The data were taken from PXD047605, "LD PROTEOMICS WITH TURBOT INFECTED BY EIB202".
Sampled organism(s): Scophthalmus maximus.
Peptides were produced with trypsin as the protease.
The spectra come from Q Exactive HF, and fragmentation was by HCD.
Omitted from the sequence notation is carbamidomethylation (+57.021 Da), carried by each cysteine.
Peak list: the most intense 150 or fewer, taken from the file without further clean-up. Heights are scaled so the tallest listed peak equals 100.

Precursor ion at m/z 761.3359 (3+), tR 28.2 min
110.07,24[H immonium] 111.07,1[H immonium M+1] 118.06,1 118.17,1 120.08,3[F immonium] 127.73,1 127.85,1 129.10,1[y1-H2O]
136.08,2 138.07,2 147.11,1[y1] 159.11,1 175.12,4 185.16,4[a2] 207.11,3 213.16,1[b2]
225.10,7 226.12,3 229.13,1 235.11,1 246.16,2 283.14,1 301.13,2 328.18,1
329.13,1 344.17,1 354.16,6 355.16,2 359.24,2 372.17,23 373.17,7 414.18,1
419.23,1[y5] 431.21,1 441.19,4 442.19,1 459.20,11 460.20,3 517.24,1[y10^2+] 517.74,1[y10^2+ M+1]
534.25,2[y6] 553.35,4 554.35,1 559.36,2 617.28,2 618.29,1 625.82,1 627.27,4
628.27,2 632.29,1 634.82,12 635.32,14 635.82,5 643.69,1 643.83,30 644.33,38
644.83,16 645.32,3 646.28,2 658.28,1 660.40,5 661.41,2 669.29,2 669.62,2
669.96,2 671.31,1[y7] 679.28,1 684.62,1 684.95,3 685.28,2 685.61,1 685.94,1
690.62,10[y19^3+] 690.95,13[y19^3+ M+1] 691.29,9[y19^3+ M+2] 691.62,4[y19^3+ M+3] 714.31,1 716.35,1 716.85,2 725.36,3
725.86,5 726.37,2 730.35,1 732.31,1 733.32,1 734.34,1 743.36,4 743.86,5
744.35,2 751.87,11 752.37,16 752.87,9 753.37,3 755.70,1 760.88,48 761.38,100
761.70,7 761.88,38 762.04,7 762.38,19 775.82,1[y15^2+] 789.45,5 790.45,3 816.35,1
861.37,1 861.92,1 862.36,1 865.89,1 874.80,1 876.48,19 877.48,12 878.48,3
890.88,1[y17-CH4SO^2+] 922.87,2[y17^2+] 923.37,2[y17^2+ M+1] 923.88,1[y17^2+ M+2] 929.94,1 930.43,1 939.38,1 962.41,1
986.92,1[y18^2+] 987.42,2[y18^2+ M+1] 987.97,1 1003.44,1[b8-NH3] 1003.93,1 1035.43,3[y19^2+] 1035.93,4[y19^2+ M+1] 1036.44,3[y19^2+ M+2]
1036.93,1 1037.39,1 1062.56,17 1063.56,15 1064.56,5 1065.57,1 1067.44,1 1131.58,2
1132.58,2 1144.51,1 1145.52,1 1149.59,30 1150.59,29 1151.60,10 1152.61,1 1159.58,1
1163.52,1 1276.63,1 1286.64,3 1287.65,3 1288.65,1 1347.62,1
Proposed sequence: VIPQFM[Oxidation]CQGGDFTNHN[Deamidated]GTGGK (prob. 65%)